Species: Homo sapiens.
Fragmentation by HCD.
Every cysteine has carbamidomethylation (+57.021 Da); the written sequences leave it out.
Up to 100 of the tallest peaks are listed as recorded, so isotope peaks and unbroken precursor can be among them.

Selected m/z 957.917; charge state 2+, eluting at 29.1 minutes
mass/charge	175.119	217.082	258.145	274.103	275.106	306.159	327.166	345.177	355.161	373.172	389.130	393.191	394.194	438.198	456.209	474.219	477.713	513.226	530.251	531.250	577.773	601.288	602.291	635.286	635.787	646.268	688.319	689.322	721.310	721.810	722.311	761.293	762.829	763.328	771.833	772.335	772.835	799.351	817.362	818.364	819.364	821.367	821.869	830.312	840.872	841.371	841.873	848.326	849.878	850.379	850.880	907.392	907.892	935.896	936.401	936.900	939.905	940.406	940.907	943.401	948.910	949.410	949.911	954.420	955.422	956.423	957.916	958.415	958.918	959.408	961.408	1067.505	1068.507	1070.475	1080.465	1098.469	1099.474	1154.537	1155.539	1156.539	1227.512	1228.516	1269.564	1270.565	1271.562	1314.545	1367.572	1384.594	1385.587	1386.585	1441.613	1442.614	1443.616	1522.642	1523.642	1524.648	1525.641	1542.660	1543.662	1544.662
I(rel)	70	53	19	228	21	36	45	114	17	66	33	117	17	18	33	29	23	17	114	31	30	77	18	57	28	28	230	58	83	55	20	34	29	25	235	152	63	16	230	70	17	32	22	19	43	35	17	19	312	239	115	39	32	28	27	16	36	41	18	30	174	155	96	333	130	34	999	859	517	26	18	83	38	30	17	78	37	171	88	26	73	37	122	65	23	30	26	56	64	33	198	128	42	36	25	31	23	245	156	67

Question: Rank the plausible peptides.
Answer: TDGVTGN[Deamidated]DSLHESAHSMR (99%)

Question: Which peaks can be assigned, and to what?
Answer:
* 175.119 = y1 +R
* 306.159 = y2 +M
* 393.191 = y3 +S
* 530.251 = y4 +H
* 601.288 = y5 +A
* 688.319 = y6 +S
* 817.362 = y7 +E
* 954.420 = y8 +H
* 1067.505 = y9 +L
* 1154.537 = y10 +S
* 577.773 = y10^2
* 1269.564 = y11 +D
* 635.286 = y11^2
* 1384.594 = y12 +N[Deamidated]
* 1441.613 = y13 +G
* 721.310 = y13^2
* 1542.660 = y14 +T
* 771.833 = y14^2
* 821.367 = y15^2 +V
* 849.878 = y16^2 +G
* 907.392 = y17^2 +D
* 217.082 = b2 +TD
* 274.103 = b3 +G
* 373.172 = b4 +V
* 474.219 = b5 +T
* 646.268 = b7 +GN[Deamidated]
* 761.293 = b8 +D
* 848.326 = b9 +S
* 961.408 = b10 +L
* 1098.469 = b11 +H
* 1227.512 = b12 +E
* 1314.545 = b13 +S
* 1385.587 = b14 +A
* 1522.642 = b15 +H
* 799.351 = y7-H2O
* 1524.648 = y14-H2O
* 762.829 = y14-H2O^2
* 840.872 = y16-H2O^2
* 355.161 = b4-H2O
* 456.209 = b5-H2O
* 513.226 = b6-H2O
* 830.312 = b9-H2O
* 943.401 = b10-H2O
* 1080.465 = b11-H2O
* 1367.572 = b14-H2O
* 345.177 = a4
* 1070.475 = a11
* 948.910 = parent-H2O^2
* 957.916 = parent^2
* 258.145 = int(GVT)
* 389.130 = int(TGN[Deamidated]D)
* 275.106 = b3 M+1
* 394.194 = y3 M+1
* 531.250 = y4 M+1
* 602.291 = y5 M+1
* 635.787 = y11^2 M+1
* 689.322 = y6 M+1
* 721.810 = y13^2 M+1
* 722.311 = y13^2 M+2
* 763.328 = y14-H2O^2 M+1
* 772.335 = y14^2 M+1
* 772.835 = y14^2 M+2
* 818.364 = y7 M+1
* 819.364 = y7 M+2
* 821.869 = y15^2 M+1
* 841.371 = y16-H2O^2 M+1
* 841.873 = y16-H2O^2 M+2
* 850.379 = y16^2 M+1
* 850.880 = y16^2 M+2
* 907.892 = y17^2 M+1
* 949.410 = parent-H2O^2 M+1
* 949.911 = parent-H2O^2 M+2
* 955.422 = y8 M+1
* 956.423 = y8 M+2
* 958.415 = parent^2 M+1
* 958.918 = parent^2 M+2
* 1068.507 = y9 M+1
* 1099.474 = b11 M+1
* 1155.539 = y10 M+1
* 1156.539 = y10 M+2
* 1228.516 = b12 M+1
* 1270.565 = y11 M+1
* 1271.562 = y11 M+2
* 1386.585 = b14 M+1
* 1442.614 = y13 M+1
* 1443.616 = y13 M+2
* 1523.642 = b15 M+1
* 1525.641 = y14-H2O M+1
* 1543.662 = y14 M+1
* 1544.662 = y14 M+2

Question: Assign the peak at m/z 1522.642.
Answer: m/z 1522.642 is assigned as b15, that is, the first 15 residues (TDGVTGNDSLHESAH), charge 1+.

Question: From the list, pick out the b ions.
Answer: b2, b3, b4, b5, b7, b8, b9, b10, b11, b12, b13, b14 and b15.

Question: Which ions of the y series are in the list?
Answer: y1, y2, y3, y4, y5, y6, y7, y8, y9, y10, y11, y12, y13, y14, y15, y16 and y17.